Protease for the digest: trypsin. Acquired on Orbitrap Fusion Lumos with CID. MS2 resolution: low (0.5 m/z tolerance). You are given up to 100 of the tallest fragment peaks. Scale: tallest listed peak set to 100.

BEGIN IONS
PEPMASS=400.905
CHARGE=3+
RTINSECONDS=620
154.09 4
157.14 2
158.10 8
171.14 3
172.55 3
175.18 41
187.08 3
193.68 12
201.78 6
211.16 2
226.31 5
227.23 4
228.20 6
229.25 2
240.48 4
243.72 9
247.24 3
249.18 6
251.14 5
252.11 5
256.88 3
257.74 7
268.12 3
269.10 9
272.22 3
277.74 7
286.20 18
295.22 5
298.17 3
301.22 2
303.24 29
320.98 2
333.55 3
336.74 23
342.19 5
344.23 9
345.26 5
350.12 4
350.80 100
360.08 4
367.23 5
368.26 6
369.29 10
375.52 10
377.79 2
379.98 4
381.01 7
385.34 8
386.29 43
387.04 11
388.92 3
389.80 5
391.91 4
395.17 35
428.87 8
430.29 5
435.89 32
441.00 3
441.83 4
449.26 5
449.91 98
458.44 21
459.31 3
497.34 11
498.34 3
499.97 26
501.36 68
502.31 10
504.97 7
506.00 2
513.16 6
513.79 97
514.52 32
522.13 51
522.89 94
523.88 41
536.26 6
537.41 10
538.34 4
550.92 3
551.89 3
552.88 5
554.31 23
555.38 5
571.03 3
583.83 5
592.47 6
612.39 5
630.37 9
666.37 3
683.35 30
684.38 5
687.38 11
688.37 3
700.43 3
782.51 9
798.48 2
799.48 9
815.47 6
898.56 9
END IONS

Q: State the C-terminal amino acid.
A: Arginine (R).

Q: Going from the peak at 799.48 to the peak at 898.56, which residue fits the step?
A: The gap amounts to 99.08; the matching residue is valine (V) at residue mass 99.07.

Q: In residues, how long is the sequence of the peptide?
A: It has 8 residues.

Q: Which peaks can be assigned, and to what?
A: 175.18 is y1; 303.24 is y2; 501.36 is y4; 630.37 is y5; 687.38 is y6; 344.23 is y6^2+; 815.47 is y7; 386.29 is b1; 193.68 is b1^2+; 700.43 is b4; 350.80 is b4^2+; 799.48 is b5; 898.56 is b6; 449.91 is b6^2+; 513.79 is b7^2+; 158.10 is y1-17; 497.34 is b2-17; 554.31 is b3-17; 782.51 is b5-17; 286.20 is y2-17 or b3^2+; 395.17 is precursor-18^3+; 498.34 is b2-17 isotope; 502.31 is y4 isotope; 555.38 is b3-17 isotope; 688.37 is y6 isotope

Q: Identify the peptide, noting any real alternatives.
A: [TMT6plex]-RQGEVVQR [99%]

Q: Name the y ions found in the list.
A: y1, y2, y4, y5, y6 and y7.